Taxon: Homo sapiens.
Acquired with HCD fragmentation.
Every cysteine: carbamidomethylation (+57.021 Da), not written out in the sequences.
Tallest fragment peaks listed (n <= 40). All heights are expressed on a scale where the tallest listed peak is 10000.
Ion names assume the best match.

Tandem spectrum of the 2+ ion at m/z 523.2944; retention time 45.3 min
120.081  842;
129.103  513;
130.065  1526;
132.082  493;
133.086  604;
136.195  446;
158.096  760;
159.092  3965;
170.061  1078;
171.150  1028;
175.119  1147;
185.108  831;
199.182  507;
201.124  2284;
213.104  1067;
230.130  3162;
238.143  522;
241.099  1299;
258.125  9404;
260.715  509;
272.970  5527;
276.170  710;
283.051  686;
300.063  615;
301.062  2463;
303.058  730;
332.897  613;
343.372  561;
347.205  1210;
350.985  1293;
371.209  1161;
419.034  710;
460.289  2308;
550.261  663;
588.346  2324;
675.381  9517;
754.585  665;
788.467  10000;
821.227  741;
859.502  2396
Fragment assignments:
W immonium 159.092
y1 175.119
int. IS 201.124
a2 230.130
b2 258.125
y2 276.170
y3 347.205
b3 371.209
y4 460.289
y5 588.346
y6 675.381
y7 788.467
y8 859.502
Ranking:
- WAISQLATR (very high)
PTMs: none; Share of listed intensity explained: 65%; Backbone bonds with an ion: 8 of 8; Protein match: E3 ubiquitin-protein ligase RNF43 (RNF43, Q68DV7); Taxon: Homo sapiens; Observed mass: 1044.574 Da